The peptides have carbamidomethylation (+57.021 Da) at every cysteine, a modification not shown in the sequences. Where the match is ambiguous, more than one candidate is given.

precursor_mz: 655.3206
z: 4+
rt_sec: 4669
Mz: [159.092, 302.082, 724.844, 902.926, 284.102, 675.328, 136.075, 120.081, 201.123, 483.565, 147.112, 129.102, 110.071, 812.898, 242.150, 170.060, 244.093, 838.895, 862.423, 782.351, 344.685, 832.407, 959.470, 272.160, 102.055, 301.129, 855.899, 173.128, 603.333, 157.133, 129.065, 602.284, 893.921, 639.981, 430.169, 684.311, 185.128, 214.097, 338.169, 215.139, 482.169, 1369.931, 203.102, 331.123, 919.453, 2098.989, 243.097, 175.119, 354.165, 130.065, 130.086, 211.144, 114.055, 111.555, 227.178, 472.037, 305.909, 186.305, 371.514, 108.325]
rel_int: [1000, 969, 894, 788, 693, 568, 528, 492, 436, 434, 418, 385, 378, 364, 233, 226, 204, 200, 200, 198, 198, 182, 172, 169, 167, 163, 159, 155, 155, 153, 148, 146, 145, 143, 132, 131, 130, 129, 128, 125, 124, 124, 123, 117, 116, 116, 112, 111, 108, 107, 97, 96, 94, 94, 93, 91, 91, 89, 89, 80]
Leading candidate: WNESLALGAIDPHDSLSHPTGASDK [high, 90%]
Chemical formula: C113H172N32O40; Backbone bonds with an ion: 9 of 24; Precursor neutral mass: 2617.253 Da; Order not fixed by the main ion series: W1-N2, S4-A6, G8-A9, P12-H18, P19-D24
Identified fragments: 102.055: immonium E, 110.071: immonium H, 129.065: internal GA, 129.102: y1-H2O, 130.086: y1-NH3, 147.112: y1, 157.133: internal LA-CO, 159.092: immonium W, 173.128: internal SL-CO, 185.128: internal LA, 201.123: internal SL, 242.150: internal ALG, 244.093: internal NE, 272.160: internal SLA, 284.102: b2-NH3, 301.129: b2, 331.123: internal NES, 338.169: y7 2+, 430.169: b3, 483.565: y14 3+, 602.284: y18 3+, 639.981: y19 3+, 675.328: y7, 724.844: y14 2+, 782.351: y15 2+, 838.895: y16 2+, 893.921: y18-H2O 2+, 902.926: y18 2+, 959.470: y19 2+

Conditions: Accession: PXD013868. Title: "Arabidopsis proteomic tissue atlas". organism=Arabidopsis thaliana. Tissues homogenized, trypsin digested; full proteome fractionated by hydrophilic strong anion exchange (24 fractions), phosphopeptides IMAC-enriched and basic RP fractionated; native SEC (Superose 6, 80 fractions); DDA on Q Exactive HF. The sample: strain: Columbia-0; genotype: wild type. The protein sample was treated with trypsin for digestion. These are HCD spectra acquired on Q Exactive HF.